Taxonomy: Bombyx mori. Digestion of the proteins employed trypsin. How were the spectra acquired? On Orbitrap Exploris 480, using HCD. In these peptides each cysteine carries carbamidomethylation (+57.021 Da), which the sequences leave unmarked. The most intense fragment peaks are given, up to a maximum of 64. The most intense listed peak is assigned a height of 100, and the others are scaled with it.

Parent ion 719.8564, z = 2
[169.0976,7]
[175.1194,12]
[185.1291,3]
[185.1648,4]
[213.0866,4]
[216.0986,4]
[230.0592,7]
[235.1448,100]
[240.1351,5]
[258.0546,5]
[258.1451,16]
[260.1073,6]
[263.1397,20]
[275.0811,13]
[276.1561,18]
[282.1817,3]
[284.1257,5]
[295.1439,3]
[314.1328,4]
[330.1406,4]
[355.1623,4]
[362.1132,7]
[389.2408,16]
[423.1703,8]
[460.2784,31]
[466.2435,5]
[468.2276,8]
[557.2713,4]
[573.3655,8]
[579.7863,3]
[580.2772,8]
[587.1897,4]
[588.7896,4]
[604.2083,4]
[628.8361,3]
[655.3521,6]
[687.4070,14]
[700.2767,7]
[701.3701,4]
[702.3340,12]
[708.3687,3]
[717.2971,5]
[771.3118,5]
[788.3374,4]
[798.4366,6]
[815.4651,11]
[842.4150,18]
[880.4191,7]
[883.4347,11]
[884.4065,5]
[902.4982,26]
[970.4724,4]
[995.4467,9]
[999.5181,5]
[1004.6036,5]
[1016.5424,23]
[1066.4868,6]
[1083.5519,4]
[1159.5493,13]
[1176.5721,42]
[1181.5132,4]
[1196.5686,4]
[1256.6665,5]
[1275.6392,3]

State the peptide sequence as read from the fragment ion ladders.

In neutral form, the 2+ precursor at m/z 719.8564 has a mass of 1437.698 Da.

The y ions, taken from the C-terminus, build up from water plus a proton (19.018):
y2 276.1561: +257.1383 = tentatively E + K, or R + T, order unknown
y3 389.2408: +113.0847 = L/I
y4 460.2784: +71.0376 = A
y5 573.3655: +113.0871 = L/I
y6 687.4070: +114.0415 = N
y7 815.4651: +128.0581 = Q
y8 902.4982: +87.0331 = S
y9 1016.5424: +114.0442 = N
y10 1176.5721: +160.0297 = C(+57.02)
y11 1275.6392: +99.0671 = V
Intact peptide (MH+) less the final y ion: 163.07 = Y

Beginning at a proton (1.007), read the b ions from the N-terminus:
b2 263.1397: +262.1324 = tentatively V + Y, order unknown
b3 423.1703: +160.0306 = C(+57.02)

These steps get as far as YVCNSQNLAL[gap 257.1383], leaving the gaps open. L is written for L/I.

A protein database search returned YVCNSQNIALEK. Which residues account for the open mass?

257.1383 Da is EK, whose residues add up to 257.138.
Whole peptide: calculated 1437.692 Da, measured 1437.698.

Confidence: high, 99%
Labelled peaks: 185.13 -> int. IA, 216.10 -> int. SQ, 235.14 -> a2+, 258.15 -> y2-H2O+, 260.11 -> int. VC, 263.14 -> b2+, 275.08 -> int. CN, 276.16 -> y2+, 330.14 -> int. NSQ, 362.11 -> int. CNS, 389.24 -> y3+, 423.17 -> b3+, 460.28 -> y4+, 573.37 -> y5+, 579.79 -> y10-H2O++, 580.28 -> y10-NH3++, 588.79 -> y10++, 687.41 -> y6+, 798.44 -> y7-NH3+, 815.47 -> y7+, 902.50 -> y8+, 999.52 -> y9-NH3+, 1016.54 -> y9+, 1159.55 -> y10-NH3+, 1176.57 -> y10+, 1275.64 -> y11+
Probable co-eluting peptide: VGTDADGDEIYAGR (2+), giving 175.12 -> y1+, 466.24 -> y4+, 708.37 -> y6+, 880.42 -> y8+, 995.45 -> y9+, 1066.49 -> y10+, 1181.51 -> y11+